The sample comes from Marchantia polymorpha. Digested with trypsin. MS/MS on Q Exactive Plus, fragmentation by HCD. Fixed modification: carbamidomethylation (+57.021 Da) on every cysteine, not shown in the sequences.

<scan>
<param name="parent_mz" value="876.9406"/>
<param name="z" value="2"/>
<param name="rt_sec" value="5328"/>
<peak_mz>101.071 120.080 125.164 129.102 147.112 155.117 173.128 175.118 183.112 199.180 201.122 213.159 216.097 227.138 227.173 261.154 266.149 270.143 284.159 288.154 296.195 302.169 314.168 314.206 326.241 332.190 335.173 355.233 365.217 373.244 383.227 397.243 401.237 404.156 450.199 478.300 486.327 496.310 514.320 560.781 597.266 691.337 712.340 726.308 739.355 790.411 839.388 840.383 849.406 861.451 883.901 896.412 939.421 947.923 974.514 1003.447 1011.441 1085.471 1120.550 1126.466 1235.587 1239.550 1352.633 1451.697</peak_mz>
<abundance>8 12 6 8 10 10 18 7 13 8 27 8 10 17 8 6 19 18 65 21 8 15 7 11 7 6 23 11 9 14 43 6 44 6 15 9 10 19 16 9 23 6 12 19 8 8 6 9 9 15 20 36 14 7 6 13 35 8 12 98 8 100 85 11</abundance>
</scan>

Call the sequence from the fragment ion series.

Precursor m/z 876.9406 at 2+ works out to 1751.867 Da neutral mass.

Series: y; read from: C-terminus; start: water plus a proton (19.018):
y1 147.112: +128.094 = K
y3 335.173: +188.061 = a gap that could be G + M, or S + T
y4 450.199: +115.026 = D
y5 597.266: +147.067 = F
y6 726.308: +129.042 = E
y7 839.388: +113.080 = L/I
y8 896.412: +57.024 = G
y9 1011.441: +115.029 = D
y10 1126.466: +115.025 = D
y11 1239.550: +113.084 = L/I
y12 1352.633: +113.083 = L/I
y13 1451.697: +99.064 = V
Remainder from the last y ion to MH+: 301.18 = an open gap

b fragments, read from the N-terminus, starting with one proton (1.007):
b2 201.122: +200.115 = a gap that could be L/I + S, or T + V
b3 302.169: +101.047 = T
b4 401.237: +99.068 = V
b5 514.320: +113.083 = L/I

Result: <gap 200.115>TVLLDDGLEFD<gap 188.061>K, incomplete where a mass is shown. Read L as L or I.

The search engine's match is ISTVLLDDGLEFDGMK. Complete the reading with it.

IS accounts for the 200.115 gap (calc. 200.116).
GM accounts for the 188.061 gap (calc. 188.062).
Total: 1751.865 Da calculated, 1751.867 Da from the precursor.

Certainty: 0.99
Fragment assignments: 120.080 (imm F) | 129.102 (y1-H2O) | 147.112 (y1) | 173.128 (a2) | 183.112 (b2-H2O) | 199.180 (internal LL-CO) | 201.122 (b2) | 213.159 (internal VL) | 227.173 (internal LL) | 270.143 (internal STV-H2O) | 284.159 (b3-H2O) | 288.154 (internal STV) | 296.195 (internal TVL-H2O) | 302.169 (b3) | 314.206 (internal TVL) | 326.241 (internal VLL) | 335.173 (y3) | 373.244 (a4) | 383.227 (b4-H2O) | 401.237 (b4) | 450.199 (y4) | 486.327 (a5) | 496.310 (b5-H2O) | 514.320 (b5) | 597.266 (y5) | 726.308 (y6) | 839.388 (y7) | 896.412 (y8) | 1011.441 (y9) | 1126.466 (y10) | 1239.550 (y11) | 1352.633 (y12) | 1451.697 (y13)